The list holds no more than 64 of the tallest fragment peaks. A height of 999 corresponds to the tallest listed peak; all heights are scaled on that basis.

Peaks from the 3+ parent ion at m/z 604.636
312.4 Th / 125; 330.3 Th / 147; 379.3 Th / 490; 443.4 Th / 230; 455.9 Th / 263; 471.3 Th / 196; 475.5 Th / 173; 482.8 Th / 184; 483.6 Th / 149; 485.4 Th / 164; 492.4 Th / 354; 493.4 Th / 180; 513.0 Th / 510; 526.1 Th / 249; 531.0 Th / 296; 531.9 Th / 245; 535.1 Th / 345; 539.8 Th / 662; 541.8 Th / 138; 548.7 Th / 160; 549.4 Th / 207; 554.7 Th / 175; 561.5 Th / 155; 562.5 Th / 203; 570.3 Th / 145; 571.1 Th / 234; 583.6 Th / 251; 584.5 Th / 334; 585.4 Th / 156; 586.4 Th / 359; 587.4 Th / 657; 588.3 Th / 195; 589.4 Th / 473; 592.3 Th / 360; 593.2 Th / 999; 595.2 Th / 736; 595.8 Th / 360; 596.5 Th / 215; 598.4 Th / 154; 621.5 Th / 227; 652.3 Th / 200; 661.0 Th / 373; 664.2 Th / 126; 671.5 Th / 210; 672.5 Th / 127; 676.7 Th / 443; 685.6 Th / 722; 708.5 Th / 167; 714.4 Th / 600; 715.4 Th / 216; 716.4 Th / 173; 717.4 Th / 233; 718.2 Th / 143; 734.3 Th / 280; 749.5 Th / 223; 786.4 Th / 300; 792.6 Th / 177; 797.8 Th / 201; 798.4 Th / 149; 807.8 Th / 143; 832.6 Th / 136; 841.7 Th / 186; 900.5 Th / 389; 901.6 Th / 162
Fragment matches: 379.3 y3 +GFR, 492.4 y4 +L, 621.5 y5 +E, 749.5 y6 +Q, 482.8 y8++ +TN, 539.8 y9++ +N, 685.6 y11++ +YQ, 330.3 b3 +LSE, 443.4 b4 +I, 734.3 b6 +YQ, 596.5 b10++, 661.0 b11++ +E, 587.4 b10-H2O++, 717.4 b12++ or b6-NH3
Plausible peptides:
1. LSEIYQNTNQELGFR [0.99]
Mods: none | Calculated monoisotopic mass: 1810.8850 Da | Matched intensity: 28% | Bonds covered: 8 of 14 | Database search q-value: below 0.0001 | Precursor neutral mass: 1810.886 Da | Order taken from the database: L1-E3, Y5-Q6, T8-N9, G13-R15

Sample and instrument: The study's record names Bathymodiolus thermophilus and Bathymodiolus azoricus. The sample: material: gill tissue. The proteins underwent trypsin digestion. Fragment tolerance: 0.5 m/z.